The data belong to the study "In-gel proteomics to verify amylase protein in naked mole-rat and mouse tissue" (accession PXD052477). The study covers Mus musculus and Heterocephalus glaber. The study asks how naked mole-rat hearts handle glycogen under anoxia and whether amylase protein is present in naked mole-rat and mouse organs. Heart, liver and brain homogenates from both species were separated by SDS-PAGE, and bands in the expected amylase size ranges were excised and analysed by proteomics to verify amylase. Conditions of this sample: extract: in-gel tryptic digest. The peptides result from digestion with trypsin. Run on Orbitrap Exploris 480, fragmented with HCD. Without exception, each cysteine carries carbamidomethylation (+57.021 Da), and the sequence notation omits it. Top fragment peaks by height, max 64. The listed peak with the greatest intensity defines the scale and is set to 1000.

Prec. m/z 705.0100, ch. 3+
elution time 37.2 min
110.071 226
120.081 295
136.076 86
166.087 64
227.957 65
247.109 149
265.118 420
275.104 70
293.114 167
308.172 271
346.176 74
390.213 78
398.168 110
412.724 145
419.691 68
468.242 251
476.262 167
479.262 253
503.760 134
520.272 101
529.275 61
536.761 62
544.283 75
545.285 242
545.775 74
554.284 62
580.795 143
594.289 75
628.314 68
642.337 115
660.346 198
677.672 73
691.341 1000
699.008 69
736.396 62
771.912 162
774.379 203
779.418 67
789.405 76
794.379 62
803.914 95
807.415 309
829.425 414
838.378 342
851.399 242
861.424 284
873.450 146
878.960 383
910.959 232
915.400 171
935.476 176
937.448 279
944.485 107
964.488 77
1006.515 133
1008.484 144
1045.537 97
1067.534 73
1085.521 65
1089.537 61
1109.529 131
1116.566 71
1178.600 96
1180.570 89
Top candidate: EYVDALRTHLGSYTQGM[+15.9949]R [90%]
Formula: C90H141N27O30S | Calculated mass: 2112.0058 Da | Precursor error: +1.1 ppm | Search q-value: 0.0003 | Protein match: Apolipoprotein A-I (Apoa1, G5BQH5) | Position in protein: 177-194 | Neutral mass: 2112.008 Da | Order taken from the database: E1-Y2, A5-L6, R7-L10, G11-R18
What each peak is:
b(6) 691.341
a(2) 265.118
b(7)-H2O 829.425
y(16)-CH4SO(2+) 878.960
y(15)(2+) 861.424
y(8)-CH4SO 851.399
y(16)(2+) 910.959
imm H 110.071
y(8) 915.400
b(2) 293.114
y(14)-CH4SO(2+) 771.912
y(14)(2+) 803.914
imm Y 136.076
y(9)-CH4SO 964.488
y(5)-CH4SO 544.283
b(9)-H2O 1067.534
b(2)-H2O 275.104
parent-H2O(3+) 699.008
y(7)-CH4SO 794.379
Probable second peptide in the scan: IGHPAPSFQATAVM[+15.9949]PDGQFK, charge 3, m/z 705.68; its peaks: b(3) 308.172, b(5) 476.262, y(4) 479.262, y(5) 594.289, b(7) 660.346, b(8) 807.415, y(7) 838.378, b(9) 935.476, y(8) 937.448, b(10) 1006.515, y(9) 1008.484, y(10) 1109.529, b(12) 1178.600, y(11) 1180.570